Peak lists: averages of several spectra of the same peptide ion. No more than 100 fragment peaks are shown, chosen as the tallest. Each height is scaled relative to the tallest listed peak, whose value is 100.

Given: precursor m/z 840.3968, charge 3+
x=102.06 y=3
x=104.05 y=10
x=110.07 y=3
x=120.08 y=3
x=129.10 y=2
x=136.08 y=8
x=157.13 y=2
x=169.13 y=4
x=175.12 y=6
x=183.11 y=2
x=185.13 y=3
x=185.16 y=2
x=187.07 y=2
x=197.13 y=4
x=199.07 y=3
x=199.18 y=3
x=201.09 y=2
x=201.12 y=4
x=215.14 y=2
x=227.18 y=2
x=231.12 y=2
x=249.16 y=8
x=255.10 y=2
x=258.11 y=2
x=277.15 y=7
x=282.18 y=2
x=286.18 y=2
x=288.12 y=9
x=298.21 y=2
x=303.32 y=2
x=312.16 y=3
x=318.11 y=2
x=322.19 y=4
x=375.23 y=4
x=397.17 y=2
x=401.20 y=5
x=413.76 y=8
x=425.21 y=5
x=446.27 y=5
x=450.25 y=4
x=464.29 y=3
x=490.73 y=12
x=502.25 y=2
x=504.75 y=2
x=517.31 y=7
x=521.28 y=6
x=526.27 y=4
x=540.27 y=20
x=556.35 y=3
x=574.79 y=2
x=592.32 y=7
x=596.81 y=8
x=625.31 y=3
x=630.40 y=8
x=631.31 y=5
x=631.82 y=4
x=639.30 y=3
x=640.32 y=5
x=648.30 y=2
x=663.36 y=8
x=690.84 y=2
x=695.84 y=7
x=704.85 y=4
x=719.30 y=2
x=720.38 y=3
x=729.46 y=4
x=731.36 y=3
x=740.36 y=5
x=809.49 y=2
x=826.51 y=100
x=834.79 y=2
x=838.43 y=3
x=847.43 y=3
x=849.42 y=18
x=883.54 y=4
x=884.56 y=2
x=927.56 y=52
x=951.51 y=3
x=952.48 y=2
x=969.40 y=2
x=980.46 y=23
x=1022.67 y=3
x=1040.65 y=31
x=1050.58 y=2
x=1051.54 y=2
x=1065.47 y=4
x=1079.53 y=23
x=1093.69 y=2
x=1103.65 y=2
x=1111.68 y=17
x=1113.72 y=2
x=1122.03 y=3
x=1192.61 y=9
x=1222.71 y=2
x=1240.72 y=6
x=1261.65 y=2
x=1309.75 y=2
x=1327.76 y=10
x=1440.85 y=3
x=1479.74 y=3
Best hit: YLISGMSEIGKELESYWENDR
Match confidence: 90%
Other candidates: nothing close
Chemical formula: C111H167N27O38S; Calculated mass: 2518.1686 Da; Bond coverage: 6 of 20; Residues whose order the peaks leave open: Y1-L2, S4-G10, K11-E14, S15-Y16, W17-D20
Fragment ions:
y1 175.12
y5 719.30
y7 969.40
y18^2 1065.47
y19^2 1122.03
b2 277.15
b10 1051.54
y4-H2O^2 258.11
a2 249.16
Imm-E 102.06
Imm-M 104.05
Imm-Y 136.08

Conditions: The sample analysed here came from Escherichia coli. Acquired with HCD fragmentation.